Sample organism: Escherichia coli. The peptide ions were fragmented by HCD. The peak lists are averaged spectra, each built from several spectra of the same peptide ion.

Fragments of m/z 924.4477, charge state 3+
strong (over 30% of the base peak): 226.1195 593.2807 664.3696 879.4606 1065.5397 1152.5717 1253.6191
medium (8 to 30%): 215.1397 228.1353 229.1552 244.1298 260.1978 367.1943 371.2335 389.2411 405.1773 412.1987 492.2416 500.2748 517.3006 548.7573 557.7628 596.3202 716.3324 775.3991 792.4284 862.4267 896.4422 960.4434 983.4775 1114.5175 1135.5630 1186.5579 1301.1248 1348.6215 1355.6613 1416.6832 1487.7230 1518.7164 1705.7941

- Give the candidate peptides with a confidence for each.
  1. VAPQWAIHYSMAYTSWSQFQELK, probability 99%

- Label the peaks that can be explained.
  226.1195 [int PQ], 260.1978 [y2], 371.2335 [y3-18], 389.2411 [y3], 405.1773 [int FQE], 412.1987 [int PQW], 500.2748 [y4-17], 517.3006 [y4], 596.3202 [int PQWAI], 664.3696 [y5], 775.3991 [y6-17], 792.4284 [y6], 862.4267 [y7-17], 879.4606 [y7], 1065.5397 [y8], 1135.5630 [b10-18], 1152.5717 [y9], 1253.6191 [y10], 1301.1248 [y21(2+)], 1355.6613 [b12], 1416.6832 [y11], 1487.7230 [y12], 1518.7164 [b13], 1705.7941 [y14]

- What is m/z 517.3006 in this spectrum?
  You are looking at y4 at m/z 517.3006, which corresponds to the last 4 residues (QELK), charge 1+.

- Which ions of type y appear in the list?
  y2, y3, y4, y5, y6, y7, y8, y9, y10, y11, y12, y14 and y21.